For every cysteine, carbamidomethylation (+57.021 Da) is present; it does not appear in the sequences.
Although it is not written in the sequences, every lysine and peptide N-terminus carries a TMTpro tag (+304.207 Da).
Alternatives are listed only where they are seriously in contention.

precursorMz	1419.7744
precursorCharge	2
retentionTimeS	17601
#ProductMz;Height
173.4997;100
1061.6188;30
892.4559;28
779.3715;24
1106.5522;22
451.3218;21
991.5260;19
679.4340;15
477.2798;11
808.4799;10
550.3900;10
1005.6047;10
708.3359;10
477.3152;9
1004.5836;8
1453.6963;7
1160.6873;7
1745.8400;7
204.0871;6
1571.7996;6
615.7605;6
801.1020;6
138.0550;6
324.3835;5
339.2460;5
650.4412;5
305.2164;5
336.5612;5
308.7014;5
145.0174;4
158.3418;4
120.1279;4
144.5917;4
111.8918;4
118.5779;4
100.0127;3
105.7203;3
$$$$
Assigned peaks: 305.2164 [tag ion] | 451.3218 [y1] | 550.3900 [y2] | 679.4340 [y3] | 708.3359 [b4] | 779.3715 [b5] | 808.4799 [y4] | 892.4559 [b6] | 991.5260 [b7] | 1061.6188 [y7] | 1106.5522 [b8] | 1160.6873 [y8]
Possible sequences: {"GGCEAIVDTGTSLLVGPVEEVK": "confident"}
Chemical formula: C111[13C]14H210N26[15N]4O41S | Intensity explained: 46% | Bonds covered: 11 of 21 | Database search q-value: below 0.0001 | Observed mass: 2837.534 Da | Order taken from the database: G1-E4, T9-L14, G16-V18

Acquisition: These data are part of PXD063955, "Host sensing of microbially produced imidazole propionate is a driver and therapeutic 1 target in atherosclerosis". Source organism: Mus musculus. Cells lysed in 2% SDS/TCEP buffer with protease and phosphatase inhibitors, boiled, clarified; protein digested and analysed by LC-MS/MS on an Orbitrap Fusion, likely isobaric-labelled multiplexes with peptide fractions. Proteins were proteolysed with trypsin. Instrument = Orbitrap Fusion; fragmentation = HCD.